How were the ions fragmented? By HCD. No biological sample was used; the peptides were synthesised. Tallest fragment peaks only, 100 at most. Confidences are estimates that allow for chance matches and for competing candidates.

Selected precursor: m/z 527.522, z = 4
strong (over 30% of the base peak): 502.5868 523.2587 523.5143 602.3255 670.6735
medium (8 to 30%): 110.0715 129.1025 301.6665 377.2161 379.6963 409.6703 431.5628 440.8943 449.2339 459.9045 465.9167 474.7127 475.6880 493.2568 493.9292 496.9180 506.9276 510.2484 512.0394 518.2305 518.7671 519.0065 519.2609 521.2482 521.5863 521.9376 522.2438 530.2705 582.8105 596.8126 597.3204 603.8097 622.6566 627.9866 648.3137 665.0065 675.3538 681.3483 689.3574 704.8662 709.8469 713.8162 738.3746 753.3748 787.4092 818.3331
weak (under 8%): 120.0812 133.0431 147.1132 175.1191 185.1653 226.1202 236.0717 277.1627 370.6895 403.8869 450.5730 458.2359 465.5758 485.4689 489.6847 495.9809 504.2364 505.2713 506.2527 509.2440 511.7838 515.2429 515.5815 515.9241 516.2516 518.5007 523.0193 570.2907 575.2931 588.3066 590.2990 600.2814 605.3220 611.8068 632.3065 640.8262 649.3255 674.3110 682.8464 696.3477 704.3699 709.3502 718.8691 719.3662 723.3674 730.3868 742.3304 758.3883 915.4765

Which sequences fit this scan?
PQTRSTSPISHQGQPQTTR (secure, 99%)

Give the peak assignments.
precursor-NH3++++ 13C	523.5143
precursor-NH3++++	523.2587
y5+	602.3255
b14+++	502.5868
y18+++	670.6735
b14++	753.3748
y5++	301.6665
y17+++	627.9866
y7+	787.4092
b13+++	459.9045
b12+++	440.8943
y12++	675.3538
b13++	689.3574
y8-H2O++	449.2339
immonium H	110.0715
b7++	379.6963
y13-H2O++	709.8469
b11++	596.8126
y3+	377.2161
y12+++	450.5730
b7+	758.3883
y4+	505.2713
y8+	915.4765
precursor-H2O++++	523.0193
b7-H2O++	370.6895
y6+	730.3868
y8++	458.2359
y13++ 13C	719.3662
b5+	570.2907
b2+	226.1202
y1+	175.1191
y13++	718.8691

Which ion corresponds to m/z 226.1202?
The peak at m/z 226.1202 is the ion b2+, which here means the first 2 residues (PQ), charge 1+.